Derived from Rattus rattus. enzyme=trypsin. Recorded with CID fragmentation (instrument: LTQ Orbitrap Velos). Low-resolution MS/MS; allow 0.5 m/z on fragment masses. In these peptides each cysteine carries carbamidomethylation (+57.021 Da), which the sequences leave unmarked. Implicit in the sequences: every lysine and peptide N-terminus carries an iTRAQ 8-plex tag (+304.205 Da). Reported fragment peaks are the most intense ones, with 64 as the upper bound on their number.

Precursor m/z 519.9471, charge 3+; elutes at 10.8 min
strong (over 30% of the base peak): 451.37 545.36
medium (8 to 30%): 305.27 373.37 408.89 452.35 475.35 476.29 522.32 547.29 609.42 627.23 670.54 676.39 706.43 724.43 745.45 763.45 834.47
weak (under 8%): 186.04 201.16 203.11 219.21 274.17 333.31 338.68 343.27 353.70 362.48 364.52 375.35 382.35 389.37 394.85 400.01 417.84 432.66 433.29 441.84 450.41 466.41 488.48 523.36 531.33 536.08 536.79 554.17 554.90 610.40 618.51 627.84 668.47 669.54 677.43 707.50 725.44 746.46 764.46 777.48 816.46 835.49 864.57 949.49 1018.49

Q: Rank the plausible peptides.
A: GNAESADSAK
Reliability: 0.99
Alternative assignments: n/a

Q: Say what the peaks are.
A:
451.37 → y1
522.32 → y2
609.42 → y3
305.27 → y3^2+
724.43 → y4
441.84 → y6^2+
547.29 → b3
676.39 → b4
763.45 → b5
382.35 → b5^2+
834.47 → b6
417.84 → b6^2+
949.49 → b7
475.35 → b7^2+
706.43 → y4-18
777.48 → y5-18
745.45 → b5-18
373.37 → b5-18^2+
816.46 → b6-18
408.89 → b6-18^2+
1018.49 → b8-18
545.36 → b9-18^2+
452.35 → y1 isotope
523.36 → y2 isotope
610.40 → y3 isotope
677.43 → b4 isotope
725.44 → y4 isotope
746.46 → b5-18 isotope
764.46 → b5 isotope
835.49 → b6 isotope

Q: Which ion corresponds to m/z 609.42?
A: The ion at m/z 609.42 is y3, corresponding to the last 3 residues (SAK), charge 1+.

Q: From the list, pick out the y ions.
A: y1, y2, y3, y4 and y6.